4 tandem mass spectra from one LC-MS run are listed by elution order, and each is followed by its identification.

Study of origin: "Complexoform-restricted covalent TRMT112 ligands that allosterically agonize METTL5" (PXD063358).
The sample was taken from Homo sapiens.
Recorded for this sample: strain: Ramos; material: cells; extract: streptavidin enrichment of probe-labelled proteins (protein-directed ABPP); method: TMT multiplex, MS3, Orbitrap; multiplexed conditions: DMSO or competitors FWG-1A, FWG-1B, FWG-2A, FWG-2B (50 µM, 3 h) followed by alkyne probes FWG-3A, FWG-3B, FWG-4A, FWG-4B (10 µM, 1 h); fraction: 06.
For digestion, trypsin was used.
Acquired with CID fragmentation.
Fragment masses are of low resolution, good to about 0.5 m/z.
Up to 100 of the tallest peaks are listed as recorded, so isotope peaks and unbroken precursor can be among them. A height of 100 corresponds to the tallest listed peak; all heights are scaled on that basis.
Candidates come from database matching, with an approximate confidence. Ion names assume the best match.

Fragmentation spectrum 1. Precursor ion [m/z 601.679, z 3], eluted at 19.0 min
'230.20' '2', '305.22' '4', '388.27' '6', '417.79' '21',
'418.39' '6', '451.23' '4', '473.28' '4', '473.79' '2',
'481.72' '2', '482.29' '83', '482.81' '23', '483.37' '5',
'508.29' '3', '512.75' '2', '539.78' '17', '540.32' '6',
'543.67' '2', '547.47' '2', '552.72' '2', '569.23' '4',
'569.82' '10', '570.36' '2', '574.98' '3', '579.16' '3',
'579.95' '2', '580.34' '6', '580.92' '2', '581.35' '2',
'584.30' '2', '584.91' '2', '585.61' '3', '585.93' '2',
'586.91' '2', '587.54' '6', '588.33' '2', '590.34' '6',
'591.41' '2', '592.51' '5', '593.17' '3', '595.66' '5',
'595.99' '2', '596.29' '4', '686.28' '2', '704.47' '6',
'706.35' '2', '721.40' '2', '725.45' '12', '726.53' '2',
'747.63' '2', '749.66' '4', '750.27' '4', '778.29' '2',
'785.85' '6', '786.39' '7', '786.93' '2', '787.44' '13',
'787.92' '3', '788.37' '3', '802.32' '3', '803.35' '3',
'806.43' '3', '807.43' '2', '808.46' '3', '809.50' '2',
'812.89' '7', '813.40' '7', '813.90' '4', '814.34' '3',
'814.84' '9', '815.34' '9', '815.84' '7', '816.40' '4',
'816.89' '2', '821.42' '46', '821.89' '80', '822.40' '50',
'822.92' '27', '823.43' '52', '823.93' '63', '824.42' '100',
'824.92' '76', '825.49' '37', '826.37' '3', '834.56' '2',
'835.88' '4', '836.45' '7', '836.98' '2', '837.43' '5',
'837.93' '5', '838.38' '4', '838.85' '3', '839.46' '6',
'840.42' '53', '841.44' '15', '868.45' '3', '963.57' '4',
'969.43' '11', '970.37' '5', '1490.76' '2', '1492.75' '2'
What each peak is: 482.29 = y5^2; 840.42 = b4; 822.40 = b4-18; 417.79 = y4^2; 539.78 = y6^2; 841.44 = b4 13C; 725.45 = b3; 969.43 = b5; 815.34 = b8^2; 704.47 = y3-17; 970.37 = b5 13C; 963.57 = y5; 596.29 = b2; 721.40 = y3; 834.56 = y4; 726.53 = b3 13C
Sequence: K[TMTpro]YEDEINK[TMTpro]R
ID confidence: 95%
Modifications: a TMTpro tag on K1 and a TMTpro tag on K8 | Calculated mass: 1802.0183 Da

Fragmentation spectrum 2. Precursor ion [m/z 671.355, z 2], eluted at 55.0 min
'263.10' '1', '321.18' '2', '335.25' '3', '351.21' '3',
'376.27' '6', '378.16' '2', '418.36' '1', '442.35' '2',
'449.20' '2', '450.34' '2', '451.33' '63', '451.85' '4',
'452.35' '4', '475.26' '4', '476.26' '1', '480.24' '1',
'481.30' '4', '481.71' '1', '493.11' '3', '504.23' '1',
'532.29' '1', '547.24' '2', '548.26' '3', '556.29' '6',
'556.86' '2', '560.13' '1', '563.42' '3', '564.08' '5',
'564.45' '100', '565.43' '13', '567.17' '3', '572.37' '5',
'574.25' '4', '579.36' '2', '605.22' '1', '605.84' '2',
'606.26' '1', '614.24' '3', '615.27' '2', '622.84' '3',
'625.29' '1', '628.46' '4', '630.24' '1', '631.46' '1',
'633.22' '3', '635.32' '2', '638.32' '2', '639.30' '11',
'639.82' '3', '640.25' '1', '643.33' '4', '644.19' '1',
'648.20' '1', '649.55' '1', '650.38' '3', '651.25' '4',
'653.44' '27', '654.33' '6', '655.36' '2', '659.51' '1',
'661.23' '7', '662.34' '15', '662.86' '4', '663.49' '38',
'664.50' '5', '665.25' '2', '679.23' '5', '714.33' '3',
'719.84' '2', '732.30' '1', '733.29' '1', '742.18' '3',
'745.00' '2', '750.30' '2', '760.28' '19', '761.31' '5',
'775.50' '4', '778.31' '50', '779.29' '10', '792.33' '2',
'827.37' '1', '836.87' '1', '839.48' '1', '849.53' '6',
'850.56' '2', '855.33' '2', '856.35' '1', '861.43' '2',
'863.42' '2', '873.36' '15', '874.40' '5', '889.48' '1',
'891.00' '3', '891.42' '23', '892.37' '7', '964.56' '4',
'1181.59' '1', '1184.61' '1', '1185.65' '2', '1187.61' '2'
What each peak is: 564.45 = y2; 451.33 = y1; 778.31 = b6; 663.49 = y3; 891.42 = b7; 760.28 = b6-18; 662.34 = parent-18^2; 873.36 = b7-18; 565.43 = y2 13C; 779.29 = b6 13C; 661.23 = b5-18; 892.37 = b7 13C; 556.29 = y6^2; 849.53 = y4; 664.50 = y3 13C; 679.23 = b5; 761.31 = b6-18 13C; 874.40 = b7-18 13C; 651.25 = a5; 964.56 = y5; 493.11 = b4; 750.30 = a6; 850.56 = y4 13C
Sequence: TEM[Oxidation]DWVLK[TMTpro]
ID confidence: 99%
Modifications: oxidation on M3 and a TMTpro tag on K8 | Calculated mass: 1340.6971 Da | Source protein: Heterogeneous nuclear ribonucleoprotein F (HNRNPF, P52597)

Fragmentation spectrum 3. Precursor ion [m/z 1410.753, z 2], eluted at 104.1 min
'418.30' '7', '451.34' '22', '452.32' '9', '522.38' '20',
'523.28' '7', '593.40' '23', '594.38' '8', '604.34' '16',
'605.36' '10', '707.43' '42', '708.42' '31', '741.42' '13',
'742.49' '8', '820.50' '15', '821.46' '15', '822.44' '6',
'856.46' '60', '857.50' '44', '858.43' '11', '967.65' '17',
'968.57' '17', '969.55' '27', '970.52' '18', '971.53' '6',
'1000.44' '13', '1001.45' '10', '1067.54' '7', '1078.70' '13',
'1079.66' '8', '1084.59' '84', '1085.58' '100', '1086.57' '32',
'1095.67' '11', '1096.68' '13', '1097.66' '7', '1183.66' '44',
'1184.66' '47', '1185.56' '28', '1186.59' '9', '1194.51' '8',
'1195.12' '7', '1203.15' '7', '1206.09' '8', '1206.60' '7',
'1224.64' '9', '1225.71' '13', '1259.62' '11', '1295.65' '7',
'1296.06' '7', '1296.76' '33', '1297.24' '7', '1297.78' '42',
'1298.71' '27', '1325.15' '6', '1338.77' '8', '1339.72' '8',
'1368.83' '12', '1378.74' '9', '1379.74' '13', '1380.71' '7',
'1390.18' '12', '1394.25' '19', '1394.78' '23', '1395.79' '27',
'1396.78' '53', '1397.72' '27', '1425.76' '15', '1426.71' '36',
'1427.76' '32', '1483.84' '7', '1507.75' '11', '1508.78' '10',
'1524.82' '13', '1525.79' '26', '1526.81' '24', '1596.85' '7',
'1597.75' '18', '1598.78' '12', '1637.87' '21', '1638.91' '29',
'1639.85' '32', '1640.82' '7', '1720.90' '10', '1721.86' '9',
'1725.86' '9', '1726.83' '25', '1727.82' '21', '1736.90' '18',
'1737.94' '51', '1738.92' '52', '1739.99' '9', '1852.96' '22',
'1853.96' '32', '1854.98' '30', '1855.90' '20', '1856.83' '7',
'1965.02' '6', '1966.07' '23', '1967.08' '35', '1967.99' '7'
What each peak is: 1084.59 = b7; 856.46 = b5; 1183.66 = b8; 707.43 = y4; 1296.76 = b9; 1853.96 = b14; 1854.98 = b14 13C; 1395.79 = y10; 969.55 = b6; 593.40 = y3; 451.34 = y1; 1637.87 = y12; 522.38 = y2; 1736.90 = y13; 970.52 = b6 13C; 967.65 = y6; 604.34 = b3; 820.50 = y5; 1425.76 = b10; 741.42 = b4; 1078.70 = y7-17; 1524.82 = y11; 1095.67 = y7; 452.32 = y1 13C; 1725.86 = b13; 1378.74 = y10-17; 1224.64 = y8; 1339.72 = y9 13C; 1338.77 = y9; 1079.66 = y7-17 13C; 742.49 = b4 13C; 594.38 = y3 13C; 1596.85 = b12; 1067.54 = b7-17; 1206.60 = y8-18; 523.28 = y2 13C; 418.30 = b1; 1965.02 = y15
Sequence: [TMTpro]-LGEHN[Deamidated]IDVLEGNEQFINAAK[TMTpro]
ID confidence: 95%
Modifications: a TMTpro tag on the N-terminus, deamidation on N5 and a TMTpro tag on K20 | Calculated mass: 2819.4951 Da | Source protein: Trypsin (P00761)

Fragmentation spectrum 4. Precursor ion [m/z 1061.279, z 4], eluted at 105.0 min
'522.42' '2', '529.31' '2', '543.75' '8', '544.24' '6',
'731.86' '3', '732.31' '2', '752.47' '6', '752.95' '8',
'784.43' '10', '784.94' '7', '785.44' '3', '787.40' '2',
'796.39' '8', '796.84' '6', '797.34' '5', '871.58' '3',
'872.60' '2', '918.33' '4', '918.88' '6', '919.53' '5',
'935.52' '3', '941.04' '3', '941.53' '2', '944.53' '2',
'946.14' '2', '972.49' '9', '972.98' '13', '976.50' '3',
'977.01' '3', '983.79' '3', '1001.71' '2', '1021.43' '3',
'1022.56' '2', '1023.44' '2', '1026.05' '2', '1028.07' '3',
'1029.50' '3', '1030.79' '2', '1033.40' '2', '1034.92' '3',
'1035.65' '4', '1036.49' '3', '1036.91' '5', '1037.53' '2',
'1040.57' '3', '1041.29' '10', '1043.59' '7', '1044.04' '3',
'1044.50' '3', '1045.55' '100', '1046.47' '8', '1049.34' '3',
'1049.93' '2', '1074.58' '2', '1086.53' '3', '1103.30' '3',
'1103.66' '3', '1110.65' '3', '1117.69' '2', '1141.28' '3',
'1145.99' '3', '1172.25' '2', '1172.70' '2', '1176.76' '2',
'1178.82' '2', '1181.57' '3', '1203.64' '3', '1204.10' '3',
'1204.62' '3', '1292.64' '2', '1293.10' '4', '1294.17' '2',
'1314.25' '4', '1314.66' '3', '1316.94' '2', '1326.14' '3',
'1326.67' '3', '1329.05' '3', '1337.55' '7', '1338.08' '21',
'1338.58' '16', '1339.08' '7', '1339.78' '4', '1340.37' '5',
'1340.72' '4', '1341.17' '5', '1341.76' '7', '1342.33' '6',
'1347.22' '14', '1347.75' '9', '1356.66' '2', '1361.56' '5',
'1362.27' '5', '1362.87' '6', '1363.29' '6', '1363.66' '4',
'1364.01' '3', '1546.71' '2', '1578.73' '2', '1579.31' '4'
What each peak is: 1338.08 = y23^2; 784.43 = b8^2; 796.39 = y6-17 or y13^2; 543.75 = y8^2; 1086.53 = y8; 935.52 = b5; 529.31 = y4
Sequence: [TMTpro]-QEM[Oxidation]LLSLK[TMTpro]PSEAPELDEDEGFGDWSQRPEQR as its M+1 isotope
ID confidence: 85%
Modifications: a TMTpro tag on the N-terminus, oxidation on M3 and a TMTpro tag on K8 | Calculated mass: 4240.0880 Da | Source protein: Lymphocyte-specific protein 1 (LSP1, P33241)